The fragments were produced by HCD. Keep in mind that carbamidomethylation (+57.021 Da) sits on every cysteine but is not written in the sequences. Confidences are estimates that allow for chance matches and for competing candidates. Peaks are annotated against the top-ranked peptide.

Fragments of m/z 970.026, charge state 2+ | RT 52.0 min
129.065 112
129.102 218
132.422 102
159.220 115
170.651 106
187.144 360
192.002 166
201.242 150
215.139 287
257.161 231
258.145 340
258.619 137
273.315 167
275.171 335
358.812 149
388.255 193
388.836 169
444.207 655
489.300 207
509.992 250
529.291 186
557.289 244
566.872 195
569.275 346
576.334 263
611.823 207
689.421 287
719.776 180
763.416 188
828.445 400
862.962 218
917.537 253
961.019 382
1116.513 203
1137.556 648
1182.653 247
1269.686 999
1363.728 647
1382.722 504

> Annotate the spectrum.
[(275.17, "y2"), (388.26, "y3"), (489.30, "y4"), (576.33, "y5"), (689.42, "y6"), (917.54, "y8"), (1182.65, "y10"), (1269.69, "y11"), (862.96, "y15^2"), (215.14, "b2"), (444.21, "b4"), (557.29, "b5"), (1137.56, "b10"), (569.28, "b10^2"), (1363.73, "b12"), (129.10, "y1-H2O"), (257.16, "y2-H2O"), (258.15, "y2-NH3"), (187.14, "a2"), (961.02, "precursor-H2O^2")]

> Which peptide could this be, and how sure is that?
TLNDLISHQDILSTIQK [99%]

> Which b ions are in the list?
b2, b4, b5, b10 and b12.